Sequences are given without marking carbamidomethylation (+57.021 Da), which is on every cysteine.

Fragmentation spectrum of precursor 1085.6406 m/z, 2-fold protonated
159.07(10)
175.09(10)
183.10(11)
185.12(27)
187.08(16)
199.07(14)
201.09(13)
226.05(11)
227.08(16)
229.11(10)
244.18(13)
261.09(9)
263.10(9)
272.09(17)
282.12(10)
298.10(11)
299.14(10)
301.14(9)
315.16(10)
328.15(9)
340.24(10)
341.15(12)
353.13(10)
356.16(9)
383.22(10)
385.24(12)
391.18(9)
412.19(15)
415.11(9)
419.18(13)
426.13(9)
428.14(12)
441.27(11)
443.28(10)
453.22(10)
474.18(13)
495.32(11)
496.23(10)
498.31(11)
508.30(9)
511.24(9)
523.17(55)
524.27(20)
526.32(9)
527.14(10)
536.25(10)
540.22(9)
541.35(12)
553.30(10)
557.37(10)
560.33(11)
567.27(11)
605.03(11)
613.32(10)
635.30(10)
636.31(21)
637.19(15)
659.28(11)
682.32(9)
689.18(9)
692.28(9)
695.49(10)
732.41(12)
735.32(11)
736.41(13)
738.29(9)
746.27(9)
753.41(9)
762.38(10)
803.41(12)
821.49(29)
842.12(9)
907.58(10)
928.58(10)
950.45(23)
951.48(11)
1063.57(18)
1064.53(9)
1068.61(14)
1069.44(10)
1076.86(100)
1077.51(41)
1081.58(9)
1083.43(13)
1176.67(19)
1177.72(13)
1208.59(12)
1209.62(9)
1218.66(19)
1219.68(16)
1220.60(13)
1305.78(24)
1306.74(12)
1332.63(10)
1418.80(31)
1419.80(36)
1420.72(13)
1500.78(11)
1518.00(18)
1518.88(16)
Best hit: QPENALVLELLEPLLSIIR(+10)
Match confidence: high, 99%
Chemical formula: C93[13C]6H170N20[15N]4O29 | Theoretical neutral mass: 2169.2648 Da | Precursor mass error: +0.8 ppm | Bond coverage: 12 of 18 | Organism: Homo sapiens | Precursor neutral mass: 2169.267 Da | Order taken from the database: Q1-P2, E3-A5, P13-L15, S16-I17
Peak annotations: 185.12: y1+, 226.05: b2+, 298.10: y2+, 498.31: y4+, 523.17: b5-NH3+, 524.27: b5-NH3+ isotope, 540.22: b5+, 635.30: b6-H2O+, 636.31: b6-NH3+, 735.32: b7-NH3+, 821.49: y7+, 950.45: y8+, 951.48: y8+ isotope, 1063.57: y9+, 1064.53: y9+ isotope, 1076.86: parent-H2O++, 1077.51: parent-NH3++, 1176.67: y10+, 1177.72: y10+ isotope, 1305.78: y11+, 1306.74: y11+ isotope, 1332.63: b12-NH3+, 1418.80: y12+, 1518.00: y13+, 1518.88: y13+ isotope

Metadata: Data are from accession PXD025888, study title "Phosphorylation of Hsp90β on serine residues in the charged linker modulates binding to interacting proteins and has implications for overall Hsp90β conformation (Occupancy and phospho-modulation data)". Derived from Homo sapiens. MS/MS acquired on Orbitrap Fusion. Low-resolution MS/MS; allow 0.5 m/z on fragment masses.